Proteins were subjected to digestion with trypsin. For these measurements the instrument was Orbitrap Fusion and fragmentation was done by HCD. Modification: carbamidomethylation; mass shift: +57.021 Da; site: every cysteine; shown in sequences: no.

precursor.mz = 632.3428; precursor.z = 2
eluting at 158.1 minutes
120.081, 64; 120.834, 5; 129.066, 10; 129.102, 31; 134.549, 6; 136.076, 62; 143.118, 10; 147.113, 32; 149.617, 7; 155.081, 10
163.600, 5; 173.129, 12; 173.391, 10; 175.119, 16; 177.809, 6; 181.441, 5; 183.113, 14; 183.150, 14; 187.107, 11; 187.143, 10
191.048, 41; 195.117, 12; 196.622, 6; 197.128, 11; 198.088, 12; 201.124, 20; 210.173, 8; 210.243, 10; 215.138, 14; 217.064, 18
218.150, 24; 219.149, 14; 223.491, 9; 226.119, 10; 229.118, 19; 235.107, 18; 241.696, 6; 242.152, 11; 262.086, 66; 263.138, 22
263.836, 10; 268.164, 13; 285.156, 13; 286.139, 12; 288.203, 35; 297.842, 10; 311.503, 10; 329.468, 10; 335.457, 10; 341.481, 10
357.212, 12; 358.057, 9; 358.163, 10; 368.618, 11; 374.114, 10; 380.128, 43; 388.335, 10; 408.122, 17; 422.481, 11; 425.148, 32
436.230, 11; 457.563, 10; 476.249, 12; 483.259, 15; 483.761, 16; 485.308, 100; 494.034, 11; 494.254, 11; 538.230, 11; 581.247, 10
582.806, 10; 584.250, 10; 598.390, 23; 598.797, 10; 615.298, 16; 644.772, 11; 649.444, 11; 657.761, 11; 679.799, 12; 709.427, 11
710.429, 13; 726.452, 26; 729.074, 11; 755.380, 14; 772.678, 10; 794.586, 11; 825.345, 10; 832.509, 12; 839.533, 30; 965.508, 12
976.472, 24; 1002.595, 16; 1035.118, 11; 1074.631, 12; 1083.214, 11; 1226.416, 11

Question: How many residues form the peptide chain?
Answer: 11 amino acid residues.

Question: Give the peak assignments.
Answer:
* 485.308 = y_5
* 262.086 = b_2
* 136.076 = imm Y
* 191.048 = b_1
* 147.113 = y_1
* 425.148 = b_3
* 129.102 = y_1-H2O
* 839.533 = y_8
* 726.452 = y_7
* 218.150 = y_2
* 598.390 = y_6
* 201.124 = y_2-NH3
* 1002.595 = y_9
* 268.164 = int IPG
* 198.088 = b_2-CH4SO
* 476.249 = int AYLQ
* 538.230 = b_4
* 242.152 = int GIA
* 709.427 = y_7-NH3

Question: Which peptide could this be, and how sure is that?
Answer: {"[Carbamyl]-M[Oxidation]AYLQIPGIAK": "90%"}